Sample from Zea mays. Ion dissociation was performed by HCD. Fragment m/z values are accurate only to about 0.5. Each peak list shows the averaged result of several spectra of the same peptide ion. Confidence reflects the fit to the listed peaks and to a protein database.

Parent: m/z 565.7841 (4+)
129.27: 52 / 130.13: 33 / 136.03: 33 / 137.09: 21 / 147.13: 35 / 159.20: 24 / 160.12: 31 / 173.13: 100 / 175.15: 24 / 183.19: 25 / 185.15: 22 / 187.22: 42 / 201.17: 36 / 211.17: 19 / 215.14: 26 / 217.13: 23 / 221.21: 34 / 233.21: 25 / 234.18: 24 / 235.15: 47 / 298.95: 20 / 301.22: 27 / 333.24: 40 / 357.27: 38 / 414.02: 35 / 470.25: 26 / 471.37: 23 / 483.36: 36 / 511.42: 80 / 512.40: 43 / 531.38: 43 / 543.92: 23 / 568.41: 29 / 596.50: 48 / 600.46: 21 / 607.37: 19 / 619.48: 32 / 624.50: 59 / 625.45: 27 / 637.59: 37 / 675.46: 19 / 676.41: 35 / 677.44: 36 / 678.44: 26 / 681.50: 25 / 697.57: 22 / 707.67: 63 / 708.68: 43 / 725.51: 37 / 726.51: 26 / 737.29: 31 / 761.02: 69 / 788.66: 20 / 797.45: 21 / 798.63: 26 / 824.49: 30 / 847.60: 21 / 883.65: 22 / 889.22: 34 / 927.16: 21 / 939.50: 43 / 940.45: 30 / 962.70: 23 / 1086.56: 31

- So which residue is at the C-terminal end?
  K, lysine.

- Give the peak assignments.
  147.13: y1, 333.24: y2, 824.49: y6, 939.50: y7, 1086.56: y8, 543.92: y8 2+, 301.22: b3, 511.42: b5, 624.50: b6, 725.51: b7, 847.60: b15 2+, 677.44: y5-H2O, 607.37: b6-NH3, 470.25: y3 or y7 2+, 159.20: imm. W, 625.45: b6 isotope, 940.45: y7 isotope

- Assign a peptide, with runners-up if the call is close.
  1. GSRPLLTFSTNFDEQPHWK - very high, 99%

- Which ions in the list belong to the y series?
  y1, y2, y6, y7 and y8.

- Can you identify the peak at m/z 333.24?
  The identity of the m/z 333.24 peak is y2: the last 2 residues (WK), charge 1+.